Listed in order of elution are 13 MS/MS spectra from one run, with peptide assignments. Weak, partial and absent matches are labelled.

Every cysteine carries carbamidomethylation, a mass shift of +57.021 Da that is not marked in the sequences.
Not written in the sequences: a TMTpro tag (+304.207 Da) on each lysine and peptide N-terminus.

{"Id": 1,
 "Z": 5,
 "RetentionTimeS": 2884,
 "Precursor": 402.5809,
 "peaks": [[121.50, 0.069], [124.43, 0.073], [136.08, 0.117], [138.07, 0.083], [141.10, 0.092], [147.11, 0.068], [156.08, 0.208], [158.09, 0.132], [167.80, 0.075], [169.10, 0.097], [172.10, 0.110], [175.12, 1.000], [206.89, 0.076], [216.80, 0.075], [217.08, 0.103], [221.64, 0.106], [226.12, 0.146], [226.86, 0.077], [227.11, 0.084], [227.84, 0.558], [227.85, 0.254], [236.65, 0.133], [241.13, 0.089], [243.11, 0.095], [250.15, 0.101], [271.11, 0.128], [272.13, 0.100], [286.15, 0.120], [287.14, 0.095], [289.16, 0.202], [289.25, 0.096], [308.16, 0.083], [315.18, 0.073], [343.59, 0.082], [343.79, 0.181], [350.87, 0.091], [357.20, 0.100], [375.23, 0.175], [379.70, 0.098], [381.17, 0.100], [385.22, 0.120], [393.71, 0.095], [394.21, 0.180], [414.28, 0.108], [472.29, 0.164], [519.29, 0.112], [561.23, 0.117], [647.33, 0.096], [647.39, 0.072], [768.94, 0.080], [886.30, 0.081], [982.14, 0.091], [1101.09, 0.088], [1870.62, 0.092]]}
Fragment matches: none
Match: not identified
Precursor neutral mass: 2007.868 Da

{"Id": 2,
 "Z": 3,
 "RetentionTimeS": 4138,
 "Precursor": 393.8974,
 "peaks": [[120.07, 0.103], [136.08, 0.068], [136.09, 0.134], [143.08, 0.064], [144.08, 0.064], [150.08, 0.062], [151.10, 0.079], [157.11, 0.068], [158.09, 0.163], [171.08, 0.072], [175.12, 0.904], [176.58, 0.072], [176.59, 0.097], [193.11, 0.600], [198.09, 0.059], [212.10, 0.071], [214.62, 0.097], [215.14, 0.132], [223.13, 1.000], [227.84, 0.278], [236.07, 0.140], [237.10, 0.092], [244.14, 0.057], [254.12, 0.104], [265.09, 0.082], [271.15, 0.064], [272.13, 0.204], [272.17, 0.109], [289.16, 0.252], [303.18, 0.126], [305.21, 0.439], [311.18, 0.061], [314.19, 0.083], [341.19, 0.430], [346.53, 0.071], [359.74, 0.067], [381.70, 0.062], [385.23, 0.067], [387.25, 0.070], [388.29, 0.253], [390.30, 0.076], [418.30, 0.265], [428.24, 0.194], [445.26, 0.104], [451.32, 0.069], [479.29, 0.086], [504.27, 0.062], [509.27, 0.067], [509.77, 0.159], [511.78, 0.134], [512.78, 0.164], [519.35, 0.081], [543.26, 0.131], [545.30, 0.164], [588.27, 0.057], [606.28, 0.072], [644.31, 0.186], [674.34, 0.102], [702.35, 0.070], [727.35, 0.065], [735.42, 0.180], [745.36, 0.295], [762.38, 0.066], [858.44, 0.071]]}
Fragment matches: {"157.11": "y1-H2O", "158.09": "y1-NH3", "175.12": "y1", "214.62": "y3-NH3^2+", "223.13": "y3^2+", "271.15": "internal NR", "272.13": "y4-NH3^2+", "305.21": "tag ion", "314.19": "y2-NH3", "381.70": "y6^2+", "390.30": "a1", "418.30": "b1", "428.24": "y3-NH3", "445.26": "y3", "519.35": "b2", "543.26": "y4-NH3", "644.31": "y5-NH3", "735.42": "b4", "745.36": "y6-NH3", "762.38": "y6"}
Match: LTTDNRR, possible, 45%
Precursor neutral mass: 1178.670 Da

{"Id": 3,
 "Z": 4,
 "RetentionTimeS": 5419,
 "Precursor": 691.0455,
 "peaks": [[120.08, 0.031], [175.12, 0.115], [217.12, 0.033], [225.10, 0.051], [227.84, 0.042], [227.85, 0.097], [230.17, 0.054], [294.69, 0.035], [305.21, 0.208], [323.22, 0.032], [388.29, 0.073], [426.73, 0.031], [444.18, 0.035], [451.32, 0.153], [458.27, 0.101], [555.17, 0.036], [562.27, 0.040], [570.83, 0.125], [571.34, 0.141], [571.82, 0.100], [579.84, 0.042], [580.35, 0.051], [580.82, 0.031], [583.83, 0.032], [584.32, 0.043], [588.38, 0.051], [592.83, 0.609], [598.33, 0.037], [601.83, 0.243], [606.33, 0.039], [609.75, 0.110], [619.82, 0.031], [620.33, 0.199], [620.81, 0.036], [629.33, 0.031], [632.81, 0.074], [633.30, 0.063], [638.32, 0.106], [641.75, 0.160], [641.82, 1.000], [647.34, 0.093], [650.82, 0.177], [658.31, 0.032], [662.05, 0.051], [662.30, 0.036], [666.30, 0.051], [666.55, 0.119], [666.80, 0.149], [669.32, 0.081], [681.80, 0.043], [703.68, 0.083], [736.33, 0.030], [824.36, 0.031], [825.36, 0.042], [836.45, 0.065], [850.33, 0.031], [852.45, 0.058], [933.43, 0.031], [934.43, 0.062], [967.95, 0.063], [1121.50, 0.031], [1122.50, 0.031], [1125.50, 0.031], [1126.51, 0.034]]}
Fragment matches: none
Match: unidentified
Precursor neutral mass: 2760.153 Da

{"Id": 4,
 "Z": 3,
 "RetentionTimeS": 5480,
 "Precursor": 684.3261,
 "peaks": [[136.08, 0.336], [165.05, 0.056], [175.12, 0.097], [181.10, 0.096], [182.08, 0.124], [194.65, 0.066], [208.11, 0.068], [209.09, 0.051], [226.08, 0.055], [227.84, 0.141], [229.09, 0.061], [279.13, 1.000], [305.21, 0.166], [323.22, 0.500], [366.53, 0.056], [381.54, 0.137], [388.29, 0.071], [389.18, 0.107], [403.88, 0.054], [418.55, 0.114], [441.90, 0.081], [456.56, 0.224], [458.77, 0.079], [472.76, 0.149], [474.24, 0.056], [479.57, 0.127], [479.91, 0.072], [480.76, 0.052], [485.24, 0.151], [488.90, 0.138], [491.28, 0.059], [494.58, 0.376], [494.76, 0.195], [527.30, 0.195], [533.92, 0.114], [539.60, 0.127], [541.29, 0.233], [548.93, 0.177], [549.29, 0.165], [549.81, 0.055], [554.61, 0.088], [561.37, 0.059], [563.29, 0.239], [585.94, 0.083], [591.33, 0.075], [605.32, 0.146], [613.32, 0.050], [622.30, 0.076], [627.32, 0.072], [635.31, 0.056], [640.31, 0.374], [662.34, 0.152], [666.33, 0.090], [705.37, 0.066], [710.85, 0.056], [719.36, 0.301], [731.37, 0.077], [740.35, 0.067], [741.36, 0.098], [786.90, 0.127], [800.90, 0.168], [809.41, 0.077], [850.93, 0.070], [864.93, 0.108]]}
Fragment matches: none
Match: unassigned
Precursor neutral mass: 2049.956 Da

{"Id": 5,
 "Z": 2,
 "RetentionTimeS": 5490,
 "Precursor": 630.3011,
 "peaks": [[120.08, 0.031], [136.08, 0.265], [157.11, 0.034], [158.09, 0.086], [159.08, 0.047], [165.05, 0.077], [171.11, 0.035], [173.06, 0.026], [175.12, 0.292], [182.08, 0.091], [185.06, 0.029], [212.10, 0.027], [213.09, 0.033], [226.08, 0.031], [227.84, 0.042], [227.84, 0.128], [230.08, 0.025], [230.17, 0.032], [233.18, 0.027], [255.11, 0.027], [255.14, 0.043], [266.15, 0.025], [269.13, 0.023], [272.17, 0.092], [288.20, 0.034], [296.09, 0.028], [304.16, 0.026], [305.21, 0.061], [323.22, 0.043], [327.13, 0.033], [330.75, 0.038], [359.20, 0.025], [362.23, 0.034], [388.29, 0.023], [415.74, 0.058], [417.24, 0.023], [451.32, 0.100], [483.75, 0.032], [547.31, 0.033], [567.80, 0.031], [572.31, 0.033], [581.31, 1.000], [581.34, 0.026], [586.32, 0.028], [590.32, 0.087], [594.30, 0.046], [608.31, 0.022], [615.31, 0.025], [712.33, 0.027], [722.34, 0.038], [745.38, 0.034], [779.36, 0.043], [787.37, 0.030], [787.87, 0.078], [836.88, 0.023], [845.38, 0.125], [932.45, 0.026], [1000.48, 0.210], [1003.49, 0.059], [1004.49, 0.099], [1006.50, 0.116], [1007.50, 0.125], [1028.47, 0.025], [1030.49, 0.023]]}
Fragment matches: {"157.11": "y1-H2O", "158.09": "y1-NH3", "175.12": "y1", "304.16": "y2", "305.21": "tag ion", "362.23": "b1", "417.24": "y3", "547.31": "b3", "581.31": "prec-H3PO4^2+", "615.31": "y5-H3PO4", "745.38": "b5-H3PO4"}
Match: GANES(ph)LER, possible, 60%
Precursor neutral mass: 1258.588 Da

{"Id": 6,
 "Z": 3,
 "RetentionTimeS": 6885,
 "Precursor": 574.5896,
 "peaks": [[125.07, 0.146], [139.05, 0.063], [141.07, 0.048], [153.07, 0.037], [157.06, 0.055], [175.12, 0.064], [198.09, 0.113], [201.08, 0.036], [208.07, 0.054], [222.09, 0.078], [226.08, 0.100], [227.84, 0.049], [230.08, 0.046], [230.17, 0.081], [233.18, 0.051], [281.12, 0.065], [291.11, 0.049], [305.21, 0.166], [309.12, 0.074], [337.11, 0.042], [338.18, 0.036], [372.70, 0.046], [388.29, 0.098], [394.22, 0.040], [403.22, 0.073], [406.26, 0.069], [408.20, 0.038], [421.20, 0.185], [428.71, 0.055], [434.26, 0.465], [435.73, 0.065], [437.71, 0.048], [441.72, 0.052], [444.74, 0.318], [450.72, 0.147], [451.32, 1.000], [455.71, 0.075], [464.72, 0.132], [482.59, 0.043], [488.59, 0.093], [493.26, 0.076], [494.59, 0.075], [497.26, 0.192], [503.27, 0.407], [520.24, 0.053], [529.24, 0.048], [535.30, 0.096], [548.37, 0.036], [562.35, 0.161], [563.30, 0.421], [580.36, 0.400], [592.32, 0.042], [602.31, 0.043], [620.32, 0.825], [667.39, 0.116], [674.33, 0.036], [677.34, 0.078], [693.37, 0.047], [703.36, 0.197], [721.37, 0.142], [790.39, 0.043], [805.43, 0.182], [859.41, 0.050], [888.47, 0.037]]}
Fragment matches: {"305.21": "tag ion", "406.26": "a1", "434.26": "b1", "451.32": "y1", "535.30": "a2", "562.35": "y2-H2O", "563.30": "b2", "580.36": "y2", "592.32": "a3", "602.31": "b3-H2O", "620.32": "b3", "667.39": "y3", "693.37": "a4", "703.36": "b4-H2O", "721.37": "b4", "790.39": "b5-H3PO4"}
Match: EEGTS(ph)S(ph)SEK, probable, 85%; or EEGTS(ph)SS(ph)EK, unlikely, 5%; or EEGTSS(ph)S(ph)EK, unlikely, 5%
Matched intensity: 51%
Backbone bonds with an ion: 7 of 8
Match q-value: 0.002
Precursor neutral mass: 1720.747 Da

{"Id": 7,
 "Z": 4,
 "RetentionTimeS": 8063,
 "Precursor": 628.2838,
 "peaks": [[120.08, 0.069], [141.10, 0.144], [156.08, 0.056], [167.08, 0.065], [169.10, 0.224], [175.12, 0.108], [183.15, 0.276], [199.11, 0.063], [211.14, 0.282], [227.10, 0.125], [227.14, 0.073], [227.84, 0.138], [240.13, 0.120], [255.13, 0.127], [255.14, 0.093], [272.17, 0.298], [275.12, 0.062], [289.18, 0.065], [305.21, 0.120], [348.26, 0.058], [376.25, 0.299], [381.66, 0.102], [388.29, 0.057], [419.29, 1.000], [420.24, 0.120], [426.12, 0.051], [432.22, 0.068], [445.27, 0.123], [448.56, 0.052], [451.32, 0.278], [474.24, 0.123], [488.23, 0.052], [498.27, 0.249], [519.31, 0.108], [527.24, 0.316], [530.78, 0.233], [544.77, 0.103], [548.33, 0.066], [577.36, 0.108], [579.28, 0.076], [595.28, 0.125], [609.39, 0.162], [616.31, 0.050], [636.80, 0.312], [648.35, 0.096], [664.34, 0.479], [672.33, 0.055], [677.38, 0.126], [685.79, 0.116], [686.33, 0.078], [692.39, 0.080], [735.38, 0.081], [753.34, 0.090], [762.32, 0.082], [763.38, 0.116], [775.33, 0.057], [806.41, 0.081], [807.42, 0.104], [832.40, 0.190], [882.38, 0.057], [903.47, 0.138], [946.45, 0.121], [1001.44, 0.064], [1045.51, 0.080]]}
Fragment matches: none
Match: no reliable match
Precursor neutral mass: 2509.106 Da

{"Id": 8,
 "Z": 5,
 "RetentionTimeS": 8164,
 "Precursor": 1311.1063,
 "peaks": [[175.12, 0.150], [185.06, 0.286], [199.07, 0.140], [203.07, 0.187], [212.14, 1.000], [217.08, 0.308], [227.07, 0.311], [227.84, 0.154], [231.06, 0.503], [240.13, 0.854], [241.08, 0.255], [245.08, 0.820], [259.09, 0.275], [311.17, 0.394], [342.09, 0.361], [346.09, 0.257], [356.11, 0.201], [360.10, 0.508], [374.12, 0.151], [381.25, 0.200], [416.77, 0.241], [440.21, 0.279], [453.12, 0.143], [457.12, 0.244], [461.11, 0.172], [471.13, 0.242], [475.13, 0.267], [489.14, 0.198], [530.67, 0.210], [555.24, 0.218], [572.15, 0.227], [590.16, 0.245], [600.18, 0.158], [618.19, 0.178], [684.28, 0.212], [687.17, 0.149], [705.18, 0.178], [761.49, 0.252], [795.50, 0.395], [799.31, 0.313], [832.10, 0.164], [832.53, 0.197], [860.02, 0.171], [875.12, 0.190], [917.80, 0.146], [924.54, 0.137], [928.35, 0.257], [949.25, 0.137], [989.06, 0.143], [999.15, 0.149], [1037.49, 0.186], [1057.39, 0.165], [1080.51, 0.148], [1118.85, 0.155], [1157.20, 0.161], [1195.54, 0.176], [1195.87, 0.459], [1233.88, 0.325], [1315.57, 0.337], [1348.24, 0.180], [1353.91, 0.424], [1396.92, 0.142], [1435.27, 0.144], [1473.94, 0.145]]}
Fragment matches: none
Match: none found
Precursor neutral mass: 6550.495 Da

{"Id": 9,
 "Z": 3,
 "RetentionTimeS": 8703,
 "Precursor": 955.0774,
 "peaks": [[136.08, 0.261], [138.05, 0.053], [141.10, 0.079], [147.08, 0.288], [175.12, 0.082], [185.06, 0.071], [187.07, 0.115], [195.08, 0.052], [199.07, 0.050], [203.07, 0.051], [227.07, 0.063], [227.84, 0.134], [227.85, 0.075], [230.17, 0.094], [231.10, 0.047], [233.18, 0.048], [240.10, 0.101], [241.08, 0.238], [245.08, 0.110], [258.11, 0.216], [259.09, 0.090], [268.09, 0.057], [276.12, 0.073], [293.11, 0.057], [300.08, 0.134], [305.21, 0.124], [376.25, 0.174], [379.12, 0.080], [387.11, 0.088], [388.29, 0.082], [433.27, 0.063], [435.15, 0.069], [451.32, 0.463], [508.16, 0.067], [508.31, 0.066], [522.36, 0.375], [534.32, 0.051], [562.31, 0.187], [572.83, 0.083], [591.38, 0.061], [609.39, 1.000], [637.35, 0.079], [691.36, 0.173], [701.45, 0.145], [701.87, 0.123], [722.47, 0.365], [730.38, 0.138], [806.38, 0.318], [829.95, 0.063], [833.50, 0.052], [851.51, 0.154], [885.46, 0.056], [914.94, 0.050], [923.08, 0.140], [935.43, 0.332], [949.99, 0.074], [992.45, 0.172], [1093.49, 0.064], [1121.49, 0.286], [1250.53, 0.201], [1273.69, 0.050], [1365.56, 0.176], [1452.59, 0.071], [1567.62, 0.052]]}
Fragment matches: {"136.08": "Y immonium", "185.06": "internal DS-H2O", "187.07": "internal GE", "203.07": "internal DS", "227.07": "internal ED-H2O", "231.10": "internal EE-CO", "241.08": "internal EE-H2O", "245.08": "internal ED", "259.09": "internal EE", "293.11": "internal YE", "305.21": "tag ion", "376.25": "b1", "433.27": "b2", "451.32": "y1", "522.36": "y2", "534.32": "a3", "562.31": "b3", "591.38": "y3-H2O", "609.39": "y3", "691.36": "b4", "722.47": "y4", "806.38": "b5", "833.50": "y5-H2O", "851.51": "y5", "935.43": "b6", "992.45": "b7", "1093.49": "a8", "1121.49": "b8", "1250.53": "b9", "1365.56": "b10", "1452.59": "b11", "1567.62": "b12"}
Match: AGEEDEGEEDSDS(ph)DYEISAK, probable, 90%; or AGEEDEGEEDSDSDY(ph)EISAK, unlikely, 5%
Matched intensity: 67%
Backbone bonds with an ion: 17 of 19
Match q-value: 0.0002
Precursor neutral mass: 2862.210 Da

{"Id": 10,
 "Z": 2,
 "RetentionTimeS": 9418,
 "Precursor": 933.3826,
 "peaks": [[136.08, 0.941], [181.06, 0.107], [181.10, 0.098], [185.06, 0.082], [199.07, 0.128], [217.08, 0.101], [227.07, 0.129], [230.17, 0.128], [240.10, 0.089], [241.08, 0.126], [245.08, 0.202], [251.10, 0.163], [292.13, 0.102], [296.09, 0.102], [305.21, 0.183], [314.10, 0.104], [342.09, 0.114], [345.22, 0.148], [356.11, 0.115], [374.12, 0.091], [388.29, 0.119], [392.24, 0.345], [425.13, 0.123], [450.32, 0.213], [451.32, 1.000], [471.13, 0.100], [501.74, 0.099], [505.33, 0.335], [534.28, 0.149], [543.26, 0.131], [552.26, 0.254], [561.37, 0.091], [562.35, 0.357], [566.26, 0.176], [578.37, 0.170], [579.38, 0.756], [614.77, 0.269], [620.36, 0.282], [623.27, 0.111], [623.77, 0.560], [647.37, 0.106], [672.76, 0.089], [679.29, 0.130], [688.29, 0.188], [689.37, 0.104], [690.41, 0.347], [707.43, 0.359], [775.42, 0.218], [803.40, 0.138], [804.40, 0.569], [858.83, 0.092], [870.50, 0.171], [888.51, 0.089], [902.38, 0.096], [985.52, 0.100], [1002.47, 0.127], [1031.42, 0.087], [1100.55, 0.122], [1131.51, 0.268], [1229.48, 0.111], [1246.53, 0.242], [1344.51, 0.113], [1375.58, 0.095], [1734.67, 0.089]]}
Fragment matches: {"305.21": "tag ion", "534.28": "b2", "647.37": "b3", "775.42": "b4", "870.50": "b5-H2O", "888.51": "b5"}
Match: NDLQLS(ph)ESGSDSDD, unlikely, 15%; or NDLQLSES(ph)GSDSDD, unlikely, 10%
Precursor neutral mass: 1864.751 Da

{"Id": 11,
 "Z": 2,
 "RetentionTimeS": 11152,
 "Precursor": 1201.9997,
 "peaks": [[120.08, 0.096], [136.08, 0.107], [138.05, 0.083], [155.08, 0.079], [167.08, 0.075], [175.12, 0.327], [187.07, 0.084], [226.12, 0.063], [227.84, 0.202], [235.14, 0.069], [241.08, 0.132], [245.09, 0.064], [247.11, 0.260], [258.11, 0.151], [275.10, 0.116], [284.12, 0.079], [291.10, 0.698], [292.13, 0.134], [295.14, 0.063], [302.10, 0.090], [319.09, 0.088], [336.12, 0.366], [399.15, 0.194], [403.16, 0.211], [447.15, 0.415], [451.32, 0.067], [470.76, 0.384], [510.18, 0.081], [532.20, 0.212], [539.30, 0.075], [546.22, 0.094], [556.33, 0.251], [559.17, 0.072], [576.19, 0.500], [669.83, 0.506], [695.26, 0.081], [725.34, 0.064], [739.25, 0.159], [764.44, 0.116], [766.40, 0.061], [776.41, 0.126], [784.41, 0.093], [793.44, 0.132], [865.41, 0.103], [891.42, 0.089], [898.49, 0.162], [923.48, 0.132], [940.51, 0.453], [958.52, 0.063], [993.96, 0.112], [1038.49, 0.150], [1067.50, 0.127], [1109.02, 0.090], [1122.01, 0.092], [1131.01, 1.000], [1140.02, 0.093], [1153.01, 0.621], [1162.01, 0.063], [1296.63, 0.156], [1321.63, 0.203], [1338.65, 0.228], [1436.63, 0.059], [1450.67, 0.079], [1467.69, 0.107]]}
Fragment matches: none
Match: not identified
Precursor neutral mass: 2401.985 Da

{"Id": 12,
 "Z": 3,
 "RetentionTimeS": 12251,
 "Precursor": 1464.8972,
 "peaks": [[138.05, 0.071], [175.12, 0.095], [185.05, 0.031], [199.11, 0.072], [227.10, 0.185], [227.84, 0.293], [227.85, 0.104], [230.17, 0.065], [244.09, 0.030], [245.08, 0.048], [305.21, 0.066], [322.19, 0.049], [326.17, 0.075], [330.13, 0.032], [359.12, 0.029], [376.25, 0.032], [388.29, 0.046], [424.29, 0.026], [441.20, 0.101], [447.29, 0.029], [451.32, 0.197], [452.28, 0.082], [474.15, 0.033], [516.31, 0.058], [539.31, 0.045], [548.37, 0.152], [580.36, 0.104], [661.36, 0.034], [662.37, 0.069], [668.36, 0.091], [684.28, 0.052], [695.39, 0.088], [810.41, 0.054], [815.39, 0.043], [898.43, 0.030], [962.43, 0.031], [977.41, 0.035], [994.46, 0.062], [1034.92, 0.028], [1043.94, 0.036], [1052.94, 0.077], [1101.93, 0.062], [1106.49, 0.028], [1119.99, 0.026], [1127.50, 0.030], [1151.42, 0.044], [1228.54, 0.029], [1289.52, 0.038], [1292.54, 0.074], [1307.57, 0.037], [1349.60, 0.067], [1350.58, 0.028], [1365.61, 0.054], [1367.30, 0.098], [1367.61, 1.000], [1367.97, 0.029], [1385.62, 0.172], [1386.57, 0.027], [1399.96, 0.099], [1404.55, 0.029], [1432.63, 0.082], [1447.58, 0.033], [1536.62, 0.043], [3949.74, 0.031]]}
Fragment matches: none
Match: none found
Precursor neutral mass: 4391.670 Da

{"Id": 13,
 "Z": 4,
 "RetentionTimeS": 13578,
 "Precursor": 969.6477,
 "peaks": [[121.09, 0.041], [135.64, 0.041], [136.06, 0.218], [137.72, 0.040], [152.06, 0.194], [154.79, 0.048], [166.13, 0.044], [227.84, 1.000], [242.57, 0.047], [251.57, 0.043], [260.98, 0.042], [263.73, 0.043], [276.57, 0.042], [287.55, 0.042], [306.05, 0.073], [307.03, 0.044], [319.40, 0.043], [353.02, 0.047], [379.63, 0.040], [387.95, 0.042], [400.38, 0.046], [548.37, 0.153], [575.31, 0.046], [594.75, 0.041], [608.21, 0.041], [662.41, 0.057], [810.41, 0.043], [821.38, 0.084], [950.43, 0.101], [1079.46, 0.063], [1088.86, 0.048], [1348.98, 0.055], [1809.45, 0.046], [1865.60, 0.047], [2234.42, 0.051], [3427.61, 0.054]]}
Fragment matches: none
Match: unidentified
Precursor neutral mass: 3874.562 Da

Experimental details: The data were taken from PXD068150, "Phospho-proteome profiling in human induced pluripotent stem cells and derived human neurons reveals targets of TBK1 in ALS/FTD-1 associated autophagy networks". organism=Homo sapiens. Conditions of this sample: method: TMTpro 18-plex, Orbitrap HCD MS2. Proteins were subjected to digestion with trypsin. Spectra were acquired by HCD fragmentation.